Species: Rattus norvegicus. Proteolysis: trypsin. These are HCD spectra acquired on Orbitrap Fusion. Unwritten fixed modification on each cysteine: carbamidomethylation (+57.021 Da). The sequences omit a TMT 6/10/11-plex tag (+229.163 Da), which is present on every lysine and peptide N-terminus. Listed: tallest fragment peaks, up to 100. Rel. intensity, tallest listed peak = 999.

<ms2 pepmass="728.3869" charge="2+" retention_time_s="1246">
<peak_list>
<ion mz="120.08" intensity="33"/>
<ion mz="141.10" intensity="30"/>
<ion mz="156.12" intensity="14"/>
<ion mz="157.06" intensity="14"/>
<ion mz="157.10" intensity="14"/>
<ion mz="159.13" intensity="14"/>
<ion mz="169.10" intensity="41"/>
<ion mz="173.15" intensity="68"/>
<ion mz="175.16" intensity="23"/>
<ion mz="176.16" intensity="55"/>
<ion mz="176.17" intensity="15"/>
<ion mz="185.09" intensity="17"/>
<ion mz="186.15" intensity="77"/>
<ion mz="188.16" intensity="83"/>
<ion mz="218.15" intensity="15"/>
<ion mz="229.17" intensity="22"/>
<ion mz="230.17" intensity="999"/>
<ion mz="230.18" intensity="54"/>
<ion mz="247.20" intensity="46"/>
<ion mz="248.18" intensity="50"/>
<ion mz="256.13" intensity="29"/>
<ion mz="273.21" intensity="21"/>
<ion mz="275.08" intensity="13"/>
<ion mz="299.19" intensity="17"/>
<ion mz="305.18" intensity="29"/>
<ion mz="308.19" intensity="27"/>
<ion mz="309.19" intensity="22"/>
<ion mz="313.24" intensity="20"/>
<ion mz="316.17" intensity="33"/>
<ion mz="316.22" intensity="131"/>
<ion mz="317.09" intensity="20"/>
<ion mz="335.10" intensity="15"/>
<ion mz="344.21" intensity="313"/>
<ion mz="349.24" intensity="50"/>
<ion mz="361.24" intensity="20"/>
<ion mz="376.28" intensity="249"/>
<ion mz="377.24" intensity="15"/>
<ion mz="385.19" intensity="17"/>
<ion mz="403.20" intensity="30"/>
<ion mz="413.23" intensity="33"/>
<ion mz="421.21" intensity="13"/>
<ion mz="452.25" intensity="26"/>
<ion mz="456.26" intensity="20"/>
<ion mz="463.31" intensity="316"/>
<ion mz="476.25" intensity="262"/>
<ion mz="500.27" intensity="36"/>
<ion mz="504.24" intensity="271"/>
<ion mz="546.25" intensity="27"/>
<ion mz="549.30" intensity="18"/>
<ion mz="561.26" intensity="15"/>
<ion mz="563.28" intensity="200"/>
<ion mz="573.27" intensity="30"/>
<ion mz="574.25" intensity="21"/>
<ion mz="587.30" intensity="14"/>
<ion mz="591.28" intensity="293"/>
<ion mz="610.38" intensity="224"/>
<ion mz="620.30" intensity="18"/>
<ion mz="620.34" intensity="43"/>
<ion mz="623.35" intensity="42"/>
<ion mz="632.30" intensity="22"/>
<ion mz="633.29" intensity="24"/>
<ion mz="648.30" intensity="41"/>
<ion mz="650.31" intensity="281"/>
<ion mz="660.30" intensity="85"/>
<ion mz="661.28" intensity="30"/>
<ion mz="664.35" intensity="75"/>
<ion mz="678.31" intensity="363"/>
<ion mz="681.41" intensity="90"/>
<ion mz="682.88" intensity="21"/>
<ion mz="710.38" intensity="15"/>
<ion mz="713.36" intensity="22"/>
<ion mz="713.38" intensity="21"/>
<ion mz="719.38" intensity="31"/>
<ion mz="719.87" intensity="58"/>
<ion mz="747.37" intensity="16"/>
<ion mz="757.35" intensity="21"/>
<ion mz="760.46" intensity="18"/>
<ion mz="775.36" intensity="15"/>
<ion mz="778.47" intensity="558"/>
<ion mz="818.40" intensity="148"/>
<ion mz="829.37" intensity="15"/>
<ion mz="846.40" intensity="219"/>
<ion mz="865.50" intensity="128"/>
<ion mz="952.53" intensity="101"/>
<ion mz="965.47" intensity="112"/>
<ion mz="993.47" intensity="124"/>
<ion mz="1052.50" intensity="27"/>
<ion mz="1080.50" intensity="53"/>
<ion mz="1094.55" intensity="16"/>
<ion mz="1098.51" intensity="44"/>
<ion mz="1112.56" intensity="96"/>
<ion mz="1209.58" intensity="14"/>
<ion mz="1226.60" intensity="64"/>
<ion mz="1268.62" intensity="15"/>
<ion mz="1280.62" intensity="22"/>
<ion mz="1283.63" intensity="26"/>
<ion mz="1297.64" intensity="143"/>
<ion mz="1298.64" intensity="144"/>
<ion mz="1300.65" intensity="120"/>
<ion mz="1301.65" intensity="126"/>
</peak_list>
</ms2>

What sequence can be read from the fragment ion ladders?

Precursor at m/z 728.3869 and 2+, hence neutral mass 1454.759 Da.

y series, C-terminal end first, starting from the mass of water plus a proton (19.018):
y1 376.28: +357.26 = K(+229.16)
y2 463.31: +87.03 = S
y3 610.38: +147.07 = F
y4 681.41: +71.03 = A
y5 778.47: +97.06 = P
y6 865.50: +87.03 = S
y7 952.53: +87.03 = S
y8 1112.56: +160.03 = C(+57.02)
End of the y ladder to MH+: 343.21 = N with the terminal +229.16

Stepping through the b ions from the N-terminus, beginning from a proton (1.007):
b1 344.21: +343.20 = N with the terminal +229.16
b2 504.24: +160.03 = C(+57.02)
b3 591.28: +87.04 = S
b4 678.31: +87.03 = S
b5 775.36: +97.05 = P
b6 846.40: +71.04 = A
b7 993.47: +147.07 = F
b8 1080.50: +87.03 = S
From the last b ion up to MH+ less water: 357.26 = K(+229.16)

The sequence assigned to this spectrum is NCSSPAFSK, and its computed mass is 1454.759 Da.

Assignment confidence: confident
Peak annotations: {"intact tag": 230.17, "y5": 778.47, "b4": 678.31, "y2": 463.31, "b1": 344.21, "b3": 591.28, "a4": 650.31, "b2": 504.24, "a2": 476.25, "y1": 376.28, "y3": 610.38, "b6": 846.40, "a3": 563.28, "a6": 818.40, "a1": 316.22, "y6": 865.50, "b7": 993.47, "a7": 965.47, "y7": 952.53, "y8": 1112.56, "y4": 681.41, "b4-H2O": 660.30, "prec-NH3++": 719.87, "b8": 1080.50, "int. PA": 169.10, "imm. F": 120.08, "int. PAF": 316.17, "prec-H2O++": 719.38, "int. PA-CO": 141.10, "b4-NH3": 661.28, "int. SPAF": 403.20, "b3-H2O": 573.27, "int. SPA": 256.13, "a8": 1052.50, "b5-H2O": 757.35, "b3-NH3": 574.25, "int. CSS-H2O": 317.09, "y5-H2O": 760.46, "int. SP": 185.09, "a5": 747.37, "y8-H2O": 1094.55, "b6-NH3": 829.37, "int. CSS": 335.10, "b5": 775.36, "int. SP-CO": 157.10}